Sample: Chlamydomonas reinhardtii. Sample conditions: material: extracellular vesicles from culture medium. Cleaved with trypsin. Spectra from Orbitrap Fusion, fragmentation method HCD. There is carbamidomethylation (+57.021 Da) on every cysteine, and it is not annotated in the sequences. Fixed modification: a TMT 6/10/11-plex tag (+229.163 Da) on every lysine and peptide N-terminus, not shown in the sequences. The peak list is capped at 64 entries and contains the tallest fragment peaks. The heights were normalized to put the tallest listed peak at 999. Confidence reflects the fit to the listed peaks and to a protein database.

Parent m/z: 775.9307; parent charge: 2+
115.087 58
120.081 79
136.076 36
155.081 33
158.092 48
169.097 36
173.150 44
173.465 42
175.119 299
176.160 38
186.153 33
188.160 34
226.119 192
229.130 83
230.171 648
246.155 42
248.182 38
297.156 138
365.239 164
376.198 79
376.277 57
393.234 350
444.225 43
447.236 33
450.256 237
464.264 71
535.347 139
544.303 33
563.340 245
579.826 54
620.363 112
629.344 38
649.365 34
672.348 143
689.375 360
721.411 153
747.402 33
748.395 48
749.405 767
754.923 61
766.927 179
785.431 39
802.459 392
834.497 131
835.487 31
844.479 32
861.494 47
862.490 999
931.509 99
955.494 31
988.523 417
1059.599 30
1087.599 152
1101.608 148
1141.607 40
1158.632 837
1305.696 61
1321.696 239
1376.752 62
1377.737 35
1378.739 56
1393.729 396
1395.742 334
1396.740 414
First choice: YGLGELPQAFAR, probability 0.99
PTMs: only the fixed ones
Formula: C69[13C]4H112N17[15N]O19
Monoisotopic mass: 1549.8456 Da
Precursor error: +0.8 ppm
Intensity explained: 78%
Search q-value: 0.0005
Species: Chlamydomonas reinhardtii
Marked peaks: {"imm F": 120.081, "imm Y": 136.076, "y1-NH3": 158.092, "y1": 175.119, "int. PQ": 226.119, "y2-NH3": 229.130, "intact tag": 230.171, "y2": 246.155, "int. PQA": 297.156, "a1": 365.239, "y3-NH3": 376.198, "b1": 393.234, "int. PQAF": 444.225, "y4-NH3": 447.236, "b2": 450.256, "y4": 464.264, "a3": 535.347, "b3": 563.340, "b4": 620.363, "y6-NH3": 672.348, "y6": 689.375, "a5": 721.411, "b5": 749.405, "parent-H2O(2+)": 766.927, "y7-NH3": 785.431, "y7": 802.459, "a6": 834.497, "b6-H2O": 844.479, "b6": 862.490, "y8": 931.509, "y9": 988.523, "a8": 1059.599, "b8": 1087.599, "y10": 1101.608, "b9-NH3": 1141.607, "b9": 1158.632, "b10": 1305.696, "b11": 1376.752}